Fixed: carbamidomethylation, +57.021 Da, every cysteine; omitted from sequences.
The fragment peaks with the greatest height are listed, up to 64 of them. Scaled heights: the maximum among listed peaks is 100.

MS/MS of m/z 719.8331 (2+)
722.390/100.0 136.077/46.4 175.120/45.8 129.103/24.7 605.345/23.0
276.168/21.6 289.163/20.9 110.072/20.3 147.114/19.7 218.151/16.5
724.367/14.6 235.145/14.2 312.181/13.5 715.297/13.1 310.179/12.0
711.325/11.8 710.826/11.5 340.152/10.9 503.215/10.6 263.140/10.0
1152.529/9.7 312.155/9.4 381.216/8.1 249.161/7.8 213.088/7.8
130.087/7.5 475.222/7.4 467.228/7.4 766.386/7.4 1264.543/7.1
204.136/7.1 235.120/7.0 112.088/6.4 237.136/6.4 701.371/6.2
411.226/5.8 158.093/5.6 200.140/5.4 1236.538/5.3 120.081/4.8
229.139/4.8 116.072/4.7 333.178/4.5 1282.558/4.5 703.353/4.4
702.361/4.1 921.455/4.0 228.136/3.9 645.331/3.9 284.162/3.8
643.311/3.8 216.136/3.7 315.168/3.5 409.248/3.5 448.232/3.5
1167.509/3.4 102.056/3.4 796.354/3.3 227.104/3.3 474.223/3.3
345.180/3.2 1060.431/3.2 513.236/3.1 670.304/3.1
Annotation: Y immonium at 136.077, y1 at 175.120, y5 at 724.367, a2 at 235.145, b6 at 715.297, parent-NH3++ at 711.325, parent-H2O++ at 710.826, b2 at 263.140, y3 at 467.228, b10 at 1264.543, R-NH3 immonium at 112.088, y1-NH3 at 158.093, E immonium at 102.056, y8-NH3 at 1060.431, b4 at 513.236
First choice: VYVESDKEYER and a sodium ion in place of a proton (+21.982 Da), position not fixed by the fragments
Estimated confidence: highly likely
Taxon: Candida albicans

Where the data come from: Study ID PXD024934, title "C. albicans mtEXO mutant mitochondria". Organism of origin: Candida albicans. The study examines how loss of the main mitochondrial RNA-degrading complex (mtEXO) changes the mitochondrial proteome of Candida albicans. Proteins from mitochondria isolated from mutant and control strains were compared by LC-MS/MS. Sample details: material: isolated mitochondria; extract: FASP trypsin digest. Enzyme used for proteolysis: trypsin. Tandem mass spectra were obtained on LTQ Orbitrap Elite by means of HCD fragmentation.